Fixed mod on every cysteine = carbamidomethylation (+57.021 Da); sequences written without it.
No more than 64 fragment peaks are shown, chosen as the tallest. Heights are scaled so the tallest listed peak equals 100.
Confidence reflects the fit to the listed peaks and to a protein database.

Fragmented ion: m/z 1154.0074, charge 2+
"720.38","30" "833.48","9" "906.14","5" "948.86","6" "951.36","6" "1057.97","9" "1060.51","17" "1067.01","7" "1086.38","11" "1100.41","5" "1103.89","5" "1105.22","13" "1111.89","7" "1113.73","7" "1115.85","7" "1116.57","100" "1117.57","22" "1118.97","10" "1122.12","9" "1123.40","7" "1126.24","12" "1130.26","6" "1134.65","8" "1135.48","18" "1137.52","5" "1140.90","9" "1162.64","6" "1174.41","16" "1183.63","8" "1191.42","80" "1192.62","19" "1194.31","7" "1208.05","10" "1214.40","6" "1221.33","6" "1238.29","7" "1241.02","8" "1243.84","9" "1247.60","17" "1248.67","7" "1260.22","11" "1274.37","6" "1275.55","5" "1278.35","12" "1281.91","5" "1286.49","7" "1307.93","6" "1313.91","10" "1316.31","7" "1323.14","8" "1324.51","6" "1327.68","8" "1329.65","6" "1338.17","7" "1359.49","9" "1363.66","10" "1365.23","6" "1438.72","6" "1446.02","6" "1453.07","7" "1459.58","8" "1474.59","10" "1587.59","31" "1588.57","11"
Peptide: CIAEVENDEMPADLPSLAADF (0.90)
Modifications: only the fixed ones
Elemental formula: C98H151N23O37S2
Calculated monoisotopic mass: 2306.0083 Da
Error: -3.5 ppm
Matched intensity: 49%
Cleavages seen: 5 of 20
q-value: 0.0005
Organism: Homo sapiens
Precursor neutral mass: 2306.000 Da
Ion assignments:
- 720.38: y7
- 833.48: y8
- 1116.57: y11
- 1247.60: y12
- 1060.51: b9
- 1191.42: b10
- 1359.49: b12
- 1474.59: b13
- 1587.59: b14
- 1174.41: b10-NH3
- 1117.57: y11 M+1
- 1192.62: b10 M+1
- 1248.67: y12 M+1
- 1588.57: b14 M+1

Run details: This one is from Homo sapiens. For digestion, chymotrypsin was used. Fragmentation method: CID. Fragment m/z values are accurate only to about 0.5.